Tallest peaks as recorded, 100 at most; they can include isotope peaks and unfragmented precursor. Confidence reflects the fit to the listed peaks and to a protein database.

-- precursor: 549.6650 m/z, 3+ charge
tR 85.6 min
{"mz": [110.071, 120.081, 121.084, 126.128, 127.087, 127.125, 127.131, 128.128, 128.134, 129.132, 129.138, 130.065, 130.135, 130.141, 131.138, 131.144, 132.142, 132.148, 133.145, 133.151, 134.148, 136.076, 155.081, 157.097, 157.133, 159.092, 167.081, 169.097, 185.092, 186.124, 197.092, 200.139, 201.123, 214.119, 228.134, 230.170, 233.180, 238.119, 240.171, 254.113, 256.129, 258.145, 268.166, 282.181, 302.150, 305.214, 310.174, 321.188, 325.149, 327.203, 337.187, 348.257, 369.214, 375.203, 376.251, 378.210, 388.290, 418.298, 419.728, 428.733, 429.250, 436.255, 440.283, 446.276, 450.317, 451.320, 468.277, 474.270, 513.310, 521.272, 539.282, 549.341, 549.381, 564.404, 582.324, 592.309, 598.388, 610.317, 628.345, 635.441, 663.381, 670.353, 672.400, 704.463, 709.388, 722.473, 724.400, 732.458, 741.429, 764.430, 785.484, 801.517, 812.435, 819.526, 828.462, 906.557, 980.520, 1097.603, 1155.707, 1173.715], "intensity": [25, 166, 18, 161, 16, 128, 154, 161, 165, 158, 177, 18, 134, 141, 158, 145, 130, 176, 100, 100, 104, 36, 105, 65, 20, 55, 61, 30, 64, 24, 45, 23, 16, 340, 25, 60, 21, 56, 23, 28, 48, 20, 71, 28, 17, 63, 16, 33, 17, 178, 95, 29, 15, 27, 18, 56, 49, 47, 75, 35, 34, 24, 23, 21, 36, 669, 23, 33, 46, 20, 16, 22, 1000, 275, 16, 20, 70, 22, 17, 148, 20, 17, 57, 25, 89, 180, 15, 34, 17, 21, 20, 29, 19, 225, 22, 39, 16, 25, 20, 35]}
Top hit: VNLFPGLSPSALK(+304.21)
ID confidence: 99%
Competing matches: -
Modified residues: a TMTpro tag on K13 | Elemental formula: C71[13C]7H128N16[15N]2O20 | Calculated mass: 1645.9728 Da | Explained intensity: 69% | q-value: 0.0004
Ion assignments: 120.081 is immonium F; 121.084 is immonium F isotope; 126.128 is reporter; 127.087 is int(PG-CO); 127.125 is reporter; 127.131 is reporter; 128.128 is reporter; 128.134 is reporter; 129.132 is reporter; 129.138 is reporter; 130.135 is reporter; 130.141 is reporter; 131.138 is reporter; 131.144 is reporter; 132.142 is reporter; 132.148 is reporter; 133.145 is reporter; 133.151 is reporter; 134.148 is reporter; 155.081 is int(PG); 157.097 is int(SP-CO); 167.081 is int(SP-H2O); 185.092 is int(SP); 186.124 is a2; 197.092 is b2-NH3; 200.139 is int(NL-CO); 201.123 is int(LS); 214.119 is b2; 228.134 is int(NL); 238.119 is int(PSA-H2O); 256.129 is int(PSA); 258.145 is int(GLS); 268.166 is int(PGL); 302.150 is int(FPG); 305.214 is intact tag; 310.174 is b3-NH3; 327.203 is b3; 369.214 is int(PSAL); 375.203 is int(NLF); 446.276 is a4; 451.320 is y1; 474.270 is b4; 539.282 is int(PGLSPS); 564.404 is y2; 628.345 is b6; 635.441 is y3; 704.463 is y4-H2O; 722.473 is y4; 724.400 is b7-NH3; 741.429 is b7; 801.517 is y5-H2O; 819.526 is y5; 828.462 is b8; 906.557 is y6; 1155.707 is y9-H2O; 1173.715 is y9

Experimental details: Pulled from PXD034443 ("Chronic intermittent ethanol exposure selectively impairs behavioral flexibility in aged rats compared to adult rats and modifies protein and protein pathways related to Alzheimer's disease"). The sample was prepared from Rattus norvegicus. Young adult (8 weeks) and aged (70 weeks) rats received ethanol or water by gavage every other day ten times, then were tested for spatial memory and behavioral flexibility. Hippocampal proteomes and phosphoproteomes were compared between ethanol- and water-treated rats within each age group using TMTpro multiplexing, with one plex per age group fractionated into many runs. Experimental condition: material: hippocampus; time: young adult (8 weeks old at start); tmt mix: ethanol gavage and water gavage rats; fraction: 16. Enzymatic digestion was performed using trypsin. What were the spectra measured on? Q Exactive HF.